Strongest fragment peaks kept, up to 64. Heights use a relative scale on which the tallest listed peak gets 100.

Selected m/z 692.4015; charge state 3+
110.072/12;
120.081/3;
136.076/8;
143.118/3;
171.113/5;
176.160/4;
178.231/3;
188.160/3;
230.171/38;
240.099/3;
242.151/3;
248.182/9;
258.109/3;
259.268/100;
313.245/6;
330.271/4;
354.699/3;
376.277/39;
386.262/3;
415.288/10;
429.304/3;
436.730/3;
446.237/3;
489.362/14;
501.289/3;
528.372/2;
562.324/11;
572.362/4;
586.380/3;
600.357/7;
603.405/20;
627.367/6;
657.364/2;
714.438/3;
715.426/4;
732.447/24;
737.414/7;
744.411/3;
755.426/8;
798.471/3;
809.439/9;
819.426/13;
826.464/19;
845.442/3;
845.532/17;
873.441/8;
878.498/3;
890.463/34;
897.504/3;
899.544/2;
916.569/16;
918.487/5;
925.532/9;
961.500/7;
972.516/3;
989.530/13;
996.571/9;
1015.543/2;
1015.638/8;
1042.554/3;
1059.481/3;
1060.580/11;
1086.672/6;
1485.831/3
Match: K[+229.1629]GM[+15.9949]EQAVAVAIENLK[+229.1629]
Reliability: moderate
Lower-ranked matches: [+229.1629]-KGM[+15.9949]EQAVAVAIENLK[+229.1629] (very weak)
Positional isomers that this scan does not fully resolve.
Measured neutral mass: 2074.183 Da
Interpreted peaks (best match): 143.118 = internal-AV-CO | 171.113 = internal-AV | 230.171 = intact tag | 240.099 = internal-EQ-H2O | 242.151 = internal-AVA | 258.109 = internal-EQ | 330.271 = a1 | 376.277 = y1 | 415.288 = b2 | 436.730 = b6-H2O++ | 489.362 = y2 | 562.324 = b3 | 586.380 = y3-NH3 | 603.405 = y3 | 627.367 = b4-CH4SO | 714.438 = y4-H2O | 715.426 = y4-NH3 | 732.447 = y4 | 755.426 = b5-CH4SO | 819.426 = b5 | 826.464 = b6-CH4SO | 845.532 = y5 | 873.441 = b6-NH3 | 890.463 = b6 | 899.544 = y6-NH3 | 916.569 = y6 | 925.532 = b7-CH4SO | 989.530 = b7 | 996.571 = b8-CH4SO | 1015.638 = y7 | 1042.554 = b8-H2O | 1086.672 = y8

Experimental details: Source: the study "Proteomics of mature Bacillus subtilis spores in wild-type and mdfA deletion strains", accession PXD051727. Taxonomy: Bacillus subtilis PY79. Recorded for this sample: strain: PY79; material: mature spores; extract: high pH reversed-phase peptide fraction; fraction: 4. Protein digestion was performed with trypsin. The spectra were recorded on Orbitrap Fusion.